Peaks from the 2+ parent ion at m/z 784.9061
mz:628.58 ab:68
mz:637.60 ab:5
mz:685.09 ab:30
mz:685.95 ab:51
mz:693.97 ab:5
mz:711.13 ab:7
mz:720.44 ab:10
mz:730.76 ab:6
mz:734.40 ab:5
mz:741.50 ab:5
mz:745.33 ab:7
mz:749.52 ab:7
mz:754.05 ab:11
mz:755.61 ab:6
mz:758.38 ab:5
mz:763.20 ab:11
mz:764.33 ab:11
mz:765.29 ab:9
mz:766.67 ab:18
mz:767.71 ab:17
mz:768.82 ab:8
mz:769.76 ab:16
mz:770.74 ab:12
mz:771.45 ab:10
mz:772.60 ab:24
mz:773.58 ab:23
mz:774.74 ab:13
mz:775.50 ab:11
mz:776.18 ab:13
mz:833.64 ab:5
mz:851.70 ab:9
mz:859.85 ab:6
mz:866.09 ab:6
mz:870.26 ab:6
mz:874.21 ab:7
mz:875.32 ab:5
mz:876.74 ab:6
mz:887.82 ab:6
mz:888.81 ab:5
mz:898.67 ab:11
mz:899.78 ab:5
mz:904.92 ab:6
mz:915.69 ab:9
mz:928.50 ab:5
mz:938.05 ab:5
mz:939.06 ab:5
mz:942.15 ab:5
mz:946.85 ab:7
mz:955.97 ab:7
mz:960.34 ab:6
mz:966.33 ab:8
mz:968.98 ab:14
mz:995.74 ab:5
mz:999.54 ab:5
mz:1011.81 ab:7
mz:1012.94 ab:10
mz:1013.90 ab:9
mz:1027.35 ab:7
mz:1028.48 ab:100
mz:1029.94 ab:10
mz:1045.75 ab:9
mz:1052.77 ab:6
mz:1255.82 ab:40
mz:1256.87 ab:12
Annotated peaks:
  769.76 y7
  898.67 y8 +E
  1045.75 y9 +F
  1255.82 y11 +PL
  628.58 y11^2+
  685.09 y12^2+ +L
  915.69 b8
  637.60 y6-NH3
  776.18 prec-H2O^2+
  899.78 y8 isotope
  1256.87 y11 isotope
Assignment: TVLPLFEDAAM[+15.9949]AFK
Chance of being right: 98%
Other candidates: none
Mass error: +1.3 ppm
Explained intensity: 27%
Bond coverage: 6 of 13
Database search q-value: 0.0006
Protein: protein disulfide-isomerase (SELMODRAFT_163263, D8TEH2)
Location: 250-263
Species: Selaginella moellendorffii
Neutral mass: 1567.798 Da
Order taken from the database: T1-V2, P4-L5, A9-K14

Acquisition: Sample from Selaginella moellendorffii. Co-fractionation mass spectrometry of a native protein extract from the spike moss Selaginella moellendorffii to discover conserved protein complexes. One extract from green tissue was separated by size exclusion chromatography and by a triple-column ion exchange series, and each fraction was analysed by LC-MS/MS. Experimental condition: run type: fraction series; material: green tissue; extract: native protein extract, size exclusion chromatography; fraction: SEC fraction 23. enzyme=trypsin. Data acquired on Orbitrap Fusion Lumos. Fragment m/z values are accurate only to about 0.5.